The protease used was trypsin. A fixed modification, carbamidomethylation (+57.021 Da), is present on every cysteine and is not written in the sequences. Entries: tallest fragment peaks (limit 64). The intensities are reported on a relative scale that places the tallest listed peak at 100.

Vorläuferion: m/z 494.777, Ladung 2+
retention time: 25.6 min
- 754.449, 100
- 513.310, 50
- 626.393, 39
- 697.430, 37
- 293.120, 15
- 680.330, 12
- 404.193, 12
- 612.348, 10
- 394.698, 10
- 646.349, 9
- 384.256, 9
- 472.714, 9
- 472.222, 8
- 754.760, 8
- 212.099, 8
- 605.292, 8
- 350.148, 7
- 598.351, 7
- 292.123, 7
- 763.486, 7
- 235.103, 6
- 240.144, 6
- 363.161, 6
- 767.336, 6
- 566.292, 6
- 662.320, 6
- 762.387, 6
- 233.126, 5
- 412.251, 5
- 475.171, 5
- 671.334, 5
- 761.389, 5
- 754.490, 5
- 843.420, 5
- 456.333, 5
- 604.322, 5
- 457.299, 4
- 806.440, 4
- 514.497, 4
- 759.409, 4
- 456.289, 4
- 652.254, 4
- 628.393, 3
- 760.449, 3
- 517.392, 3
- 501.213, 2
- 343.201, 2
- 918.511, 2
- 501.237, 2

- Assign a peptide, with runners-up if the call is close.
  AYGAIGIAPR
Est. probability: 99%

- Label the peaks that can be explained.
  456.289 y4; 513.310 y5; 626.393 y6; 697.430 y7; 754.449 y8; 235.103 b2; 292.123 b3; 363.161 b4; 646.349 b7

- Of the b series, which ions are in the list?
  b2, b3, b4 and b7.

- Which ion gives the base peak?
  m/z 754.449 is due to y8, that is, the last 8 residues (GAIGIAPR), charge 1+.

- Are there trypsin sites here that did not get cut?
  None.

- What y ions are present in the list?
  y4, y5, y6, y7 and y8.